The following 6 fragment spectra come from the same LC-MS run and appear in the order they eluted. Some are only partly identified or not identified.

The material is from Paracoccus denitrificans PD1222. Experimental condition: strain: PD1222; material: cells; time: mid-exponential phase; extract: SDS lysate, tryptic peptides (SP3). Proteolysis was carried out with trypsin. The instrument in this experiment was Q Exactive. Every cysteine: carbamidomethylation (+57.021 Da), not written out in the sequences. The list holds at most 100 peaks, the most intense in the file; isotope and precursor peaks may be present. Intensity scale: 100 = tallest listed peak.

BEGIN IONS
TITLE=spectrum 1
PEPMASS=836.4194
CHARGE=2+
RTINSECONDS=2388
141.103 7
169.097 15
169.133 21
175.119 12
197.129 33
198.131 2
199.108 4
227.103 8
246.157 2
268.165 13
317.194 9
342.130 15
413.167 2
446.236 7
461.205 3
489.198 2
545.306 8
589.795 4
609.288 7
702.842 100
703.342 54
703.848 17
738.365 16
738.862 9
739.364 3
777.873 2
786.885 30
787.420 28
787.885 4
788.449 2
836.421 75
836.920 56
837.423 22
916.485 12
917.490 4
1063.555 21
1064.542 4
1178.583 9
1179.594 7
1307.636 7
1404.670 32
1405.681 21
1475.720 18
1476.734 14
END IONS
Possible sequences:
#1 VPAPEDFEGGKVEAAR [0.99]
PTMs: none | Source protein: 3-isopropylmalate dehydratase large subunit (leuC, A1B513) | Measured neutral mass: 1670.824 Da
Peak assignments:
141.103	int PA-CO
169.097	int PA
169.133	a2+
175.119	y1+
197.129	b2+
198.131	b2+ isotope
199.108	int PE-CO
227.103	int PE
246.157	y2+
268.165	b3+
317.194	y3+
342.130	int PED
413.167	int APED
446.236	y4+
489.198	int PEDF
545.306	y5+
589.795	y11++
609.288	b6+
702.842	y13++
703.342	y13++ isotope
703.848	y13++ 2nd isotope
738.365	y14++
738.862	y14++ isotope
739.364	y14++ 2nd isotope
786.885	y15++
836.421	precursor++
836.920	precursor++ isotope
837.423	precursor++ 2nd isotope
916.485	y9+
917.490	y9+ isotope
1063.555	y10+
1178.583	y11+
1179.594	y11+ isotope
1307.636	y12+
1404.670	y13+
1405.681	y13+ isotope
1475.720	y14+
1476.734	y14+ isotope

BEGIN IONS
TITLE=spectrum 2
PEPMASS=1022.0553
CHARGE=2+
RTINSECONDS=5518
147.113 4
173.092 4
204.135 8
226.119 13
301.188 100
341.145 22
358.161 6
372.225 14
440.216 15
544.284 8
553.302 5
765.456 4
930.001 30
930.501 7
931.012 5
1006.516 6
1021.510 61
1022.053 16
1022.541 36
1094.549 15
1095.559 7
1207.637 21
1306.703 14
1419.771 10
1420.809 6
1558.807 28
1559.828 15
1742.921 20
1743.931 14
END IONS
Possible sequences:
#1 LAPQDVIVLHDELDLAPGK [0.99]
PTMs: none | Source protein: Peptidyl-tRNA hydrolase (pth, A1B1H5) | Measured neutral mass: 2042.096 Da
Peak assignments:
147.113	y1+
204.135	y2+
226.119	int PQ
301.188	y3+
341.145	int PQD
358.161	int DEL
372.225	y4+
440.216	int PQDV
553.302	int PQDVI
930.001	y17++
930.501	y17++ isotope
1094.549	y10+
1095.559	y10+ isotope
1207.637	y11+
1306.703	y12+
1558.807	b14+
1742.921	b16+
1743.931	b16+ isotope

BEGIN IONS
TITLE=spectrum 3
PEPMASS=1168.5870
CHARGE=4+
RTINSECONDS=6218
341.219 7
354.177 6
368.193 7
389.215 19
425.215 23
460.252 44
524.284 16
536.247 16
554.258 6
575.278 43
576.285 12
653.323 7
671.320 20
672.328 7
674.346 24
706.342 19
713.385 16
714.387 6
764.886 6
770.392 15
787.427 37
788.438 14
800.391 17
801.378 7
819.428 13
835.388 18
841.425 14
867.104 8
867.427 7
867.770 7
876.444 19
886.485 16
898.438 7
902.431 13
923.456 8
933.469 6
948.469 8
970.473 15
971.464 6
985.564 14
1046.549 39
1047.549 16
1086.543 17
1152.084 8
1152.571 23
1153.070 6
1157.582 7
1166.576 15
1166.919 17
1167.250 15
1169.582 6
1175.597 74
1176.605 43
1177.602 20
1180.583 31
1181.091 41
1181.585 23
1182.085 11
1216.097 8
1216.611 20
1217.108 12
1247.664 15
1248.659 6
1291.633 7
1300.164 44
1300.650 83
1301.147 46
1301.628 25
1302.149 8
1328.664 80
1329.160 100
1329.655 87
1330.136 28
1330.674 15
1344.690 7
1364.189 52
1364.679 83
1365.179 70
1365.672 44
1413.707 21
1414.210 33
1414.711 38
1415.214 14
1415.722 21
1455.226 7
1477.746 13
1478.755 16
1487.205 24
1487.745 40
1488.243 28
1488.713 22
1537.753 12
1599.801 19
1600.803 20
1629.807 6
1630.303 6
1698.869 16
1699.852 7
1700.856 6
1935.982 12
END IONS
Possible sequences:
#1 VLLESRPLQYDNLEGISVWHDGQGIRITMISDDNFGWLQR [0.60]
Measured neutral mass: 4670.319 Da
Peak assignments:
841.425	b22+++
1152.571	y20-H2O++
1153.070	y20-H2O++ isotope
1175.597	b20++

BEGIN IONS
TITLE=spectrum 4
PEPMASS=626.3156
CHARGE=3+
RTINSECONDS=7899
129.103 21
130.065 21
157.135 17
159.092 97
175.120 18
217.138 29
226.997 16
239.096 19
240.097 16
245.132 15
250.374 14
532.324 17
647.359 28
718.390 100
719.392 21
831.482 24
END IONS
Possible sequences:
#1 MLSAEEQAWIADLLMR [0.90]
PTMs: none | Source protein: DUF4186 domain-containing protein (Pden_4689, A1BB56) | Measured neutral mass: 1875.925 Da
Peak assignments:
159.092	Imm-W
175.120	y1+
217.138	a2+
245.132	b2+
532.324	y4+
647.359	y5+
718.390	y6+
719.392	y6+ isotope
831.482	y7+

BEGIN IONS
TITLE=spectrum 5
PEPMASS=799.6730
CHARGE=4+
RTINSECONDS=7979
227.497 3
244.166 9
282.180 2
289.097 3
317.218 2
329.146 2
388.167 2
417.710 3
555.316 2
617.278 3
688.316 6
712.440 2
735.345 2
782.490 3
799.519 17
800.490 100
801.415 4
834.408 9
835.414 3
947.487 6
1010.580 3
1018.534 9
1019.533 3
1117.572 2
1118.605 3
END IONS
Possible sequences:
#1 HLGPDTNVIAVCQPAPLALAATALLAEEDPK [0.60]
Measured neutral mass: 3194.663 Da
Peak assignments:
244.166	y2+
282.180	int APL
289.097	int CQ
388.167	int VCQ
417.710	b8++
617.278	y5+
688.316	y6+
735.345	b7+
834.408	b8+
835.414	b8+ isotope
947.487	b9+
1018.534	b10+
1019.533	b10+ isotope

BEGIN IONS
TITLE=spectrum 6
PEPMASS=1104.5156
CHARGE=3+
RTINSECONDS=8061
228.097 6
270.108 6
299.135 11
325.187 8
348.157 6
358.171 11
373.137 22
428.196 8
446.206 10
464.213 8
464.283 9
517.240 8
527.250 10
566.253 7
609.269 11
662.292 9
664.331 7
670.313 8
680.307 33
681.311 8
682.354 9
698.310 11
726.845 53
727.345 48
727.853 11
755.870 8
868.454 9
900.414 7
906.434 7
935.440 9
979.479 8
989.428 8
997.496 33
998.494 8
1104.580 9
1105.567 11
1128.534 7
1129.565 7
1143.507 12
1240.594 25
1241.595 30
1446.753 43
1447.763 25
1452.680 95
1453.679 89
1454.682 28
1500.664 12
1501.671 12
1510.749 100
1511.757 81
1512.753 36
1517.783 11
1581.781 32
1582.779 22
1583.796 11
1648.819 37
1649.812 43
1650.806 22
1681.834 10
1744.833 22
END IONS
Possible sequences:
#1 QTGAPQVSDLMEGADYPVPDGWEDAFAFGLK [0.90]
PTMs: none | Source protein: OmpA/MotB domain protein (Pden_0626, A1AZP4) | Measured neutral mass: 3310.525 Da
Peak assignments:
270.108	b3-NH3+
325.187	int PQV
358.171	b4+
373.137	int EGAD
464.283	y4+
527.250	int PQVSD
566.253	b6-NH3+
682.354	b7+
726.845	y13++
727.345	y13++ isotope
727.853	y13++ 2nd isotope
868.454	y8+
906.434	y16++
979.479	b10-H2O+
997.496	b10+
998.494	b10+ isotope
1128.534	b11+
1240.594	y11+
1241.595	y11+ isotope
1452.680	y13+
1453.679	y13+ isotope
1454.682	y13+ 2nd isotope
1500.664	b15+
1501.671	b15+ isotope
1648.819	y15+
1649.812	y15+ isotope
1650.806	y15+ 2nd isotope